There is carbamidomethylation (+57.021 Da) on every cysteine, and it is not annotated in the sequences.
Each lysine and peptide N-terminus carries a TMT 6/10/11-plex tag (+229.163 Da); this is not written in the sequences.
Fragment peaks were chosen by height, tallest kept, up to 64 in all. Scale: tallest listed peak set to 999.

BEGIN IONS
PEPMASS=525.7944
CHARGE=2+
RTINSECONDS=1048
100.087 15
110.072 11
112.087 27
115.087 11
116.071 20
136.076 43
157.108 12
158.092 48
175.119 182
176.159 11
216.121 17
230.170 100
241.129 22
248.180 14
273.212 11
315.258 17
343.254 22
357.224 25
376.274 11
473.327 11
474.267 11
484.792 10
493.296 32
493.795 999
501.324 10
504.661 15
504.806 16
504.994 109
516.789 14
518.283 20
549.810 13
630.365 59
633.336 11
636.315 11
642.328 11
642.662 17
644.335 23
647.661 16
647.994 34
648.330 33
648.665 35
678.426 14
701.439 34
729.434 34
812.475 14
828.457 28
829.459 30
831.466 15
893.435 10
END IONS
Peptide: ISAEVM[+15.9949]R
Estimated probability: 99%
Other contenders: none
Elemental formula: C41[13C]4H80N11[15N]O14S | Error: +0.0 ppm | Intensity explained: 71% | Bond coverage: 5 of 6 | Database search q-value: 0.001 | Order taken from the database: S2-A3
Fragment ions: Imm-R-NH3 112.087, y1-H2O 157.108, y1-NH3 158.092, y1 175.119, cleaved tag 230.170, a1 315.258, b1 343.254, y3-CH4SO 357.224, a3 473.327, precursor-CH4SO 2+ 493.795, b3 501.324, precursor-H2O 2+ 516.789, b4 630.365, y6-CH4SO 644.335, a5 701.439, b5 729.434, b6-CH4SO 812.475

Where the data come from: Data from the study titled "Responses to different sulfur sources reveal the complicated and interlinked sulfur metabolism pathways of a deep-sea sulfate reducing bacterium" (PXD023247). Species: Oceanidesulfovibrio marinus. Digestion was done with trypsin. MS/MS on Q Exactive Plus, fragmentation by HCD.